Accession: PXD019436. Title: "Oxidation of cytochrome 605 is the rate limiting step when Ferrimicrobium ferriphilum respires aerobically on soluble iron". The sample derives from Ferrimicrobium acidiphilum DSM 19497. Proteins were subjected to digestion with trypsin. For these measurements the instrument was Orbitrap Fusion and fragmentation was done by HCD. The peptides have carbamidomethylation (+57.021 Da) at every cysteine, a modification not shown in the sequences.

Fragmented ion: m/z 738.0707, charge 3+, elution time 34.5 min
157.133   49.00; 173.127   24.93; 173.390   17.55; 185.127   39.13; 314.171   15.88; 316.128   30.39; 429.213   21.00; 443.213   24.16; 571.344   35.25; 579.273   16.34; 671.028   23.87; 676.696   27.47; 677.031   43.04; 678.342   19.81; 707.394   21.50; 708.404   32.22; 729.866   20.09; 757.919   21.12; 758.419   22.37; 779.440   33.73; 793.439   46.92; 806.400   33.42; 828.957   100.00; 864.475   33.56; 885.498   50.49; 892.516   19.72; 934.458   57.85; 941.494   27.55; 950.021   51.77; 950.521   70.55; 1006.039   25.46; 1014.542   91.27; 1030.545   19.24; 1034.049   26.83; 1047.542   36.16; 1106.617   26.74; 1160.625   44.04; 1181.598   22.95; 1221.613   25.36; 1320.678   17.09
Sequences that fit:
1) ALEELAATHAVDVLAHPDLVK (very high, 99%)
Chemical formula: C99H162N26O31; Calculated monoisotopic mass: 2211.1899 Da; Precursor mass error: +0.2 ppm; Share of listed intensity explained: 63%; Organism: Ferrimicrobium acidiphilum; Precursor neutral mass: 2211.190 Da; Residues the ladder does not order: A1-L2, H9-V11, P17-K21
Annotation:
157.133   49.00 = a2; 173.127   24.93 = ?; 173.390   17.55 = ?; 185.127   39.13 = b2; 314.171   15.88 = b3; 316.128   30.39 = ?; 429.213   21.00 = ?; 443.213   24.16 = b4; 571.344   35.25 = y5; 579.273   16.34 = ?; 671.028   23.87 = ?; 676.696   27.47 = y19+++; 677.031   43.04 = y19+++ isotope; 678.342   19.81 = ?; 707.394   21.50 = y13++; 708.404   32.22 = y6; 729.866   20.09 = ?; 757.919   21.12 = y14++; 758.419   22.37 = y14++ isotope; 779.440   33.73 = y7; 793.439   46.92 = y15++; 806.400   33.42 = ?; 828.957   100.00 = y16++; 864.475   33.56 = ?; 885.498   50.49 = y17++; 892.516   19.72 = y8; 934.458   57.85 = ?; 941.494   27.55 = ?; 950.021   51.77 = y18++; 950.521   70.55 = y18++ isotope; 1006.039   25.46 = ?; 1014.542   91.27 = y19++; 1030.545   19.24 = ?; 1034.049   26.83 = ?; 1047.542   36.16 = ?; 1106.617   26.74 = y10; 1160.625   44.04 = ?; 1181.598   22.95 = ?; 1221.613   25.36 = b12; 1320.678   17.09 = b13
Probably mixed in: WELLQQVDTSTR [z=2] - 316.128 = b2 | 429.213 = b3 | 579.273 = y5 | 678.342 = y6 | 806.400 = y7 | 934.458 = y8 | 1047.542 = y9 | 1160.625 = y10